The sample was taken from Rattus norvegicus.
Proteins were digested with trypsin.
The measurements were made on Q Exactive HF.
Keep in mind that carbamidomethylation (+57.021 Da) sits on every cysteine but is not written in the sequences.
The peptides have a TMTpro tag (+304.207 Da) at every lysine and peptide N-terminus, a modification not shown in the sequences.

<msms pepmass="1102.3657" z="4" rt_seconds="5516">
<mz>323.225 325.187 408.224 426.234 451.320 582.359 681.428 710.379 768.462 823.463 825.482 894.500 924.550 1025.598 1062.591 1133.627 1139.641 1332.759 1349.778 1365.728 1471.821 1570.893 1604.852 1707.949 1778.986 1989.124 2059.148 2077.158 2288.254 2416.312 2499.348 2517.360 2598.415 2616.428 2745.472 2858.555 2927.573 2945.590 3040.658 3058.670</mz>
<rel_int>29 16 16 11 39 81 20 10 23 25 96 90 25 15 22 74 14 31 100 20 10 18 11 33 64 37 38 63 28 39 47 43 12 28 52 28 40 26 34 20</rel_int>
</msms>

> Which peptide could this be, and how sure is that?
{"NSFGLAPAAPLQVHAPLSPNQTVEISLPLNTVGSVMK": "99%"}

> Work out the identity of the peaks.
325.19,internal PLN
426.23,internal PLNT
451.32,y1
582.36,y2
681.43,y3
710.38,b4
768.46,y4
823.46,b5
825.48,y5
894.50,b6
924.55,y6
1025.60,y7
1062.59,b8
1133.63,b9
1139.64,y8
1332.76,y10-NH3
1349.78,y10
1471.82,b12
1570.89,b13
1707.95,b14
1778.99,b15
1989.12,b17
2499.35,b22-NH3
2598.42,b23-NH3
2927.57,b26-NH3
3040.66,b27-NH3

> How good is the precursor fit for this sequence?
We calculate m/z 1102.3655, so the error is +0.2 ppm.

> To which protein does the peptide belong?
AP-1 complex subunit beta-1 (Ap1b1, P52303), residues 772 to 808.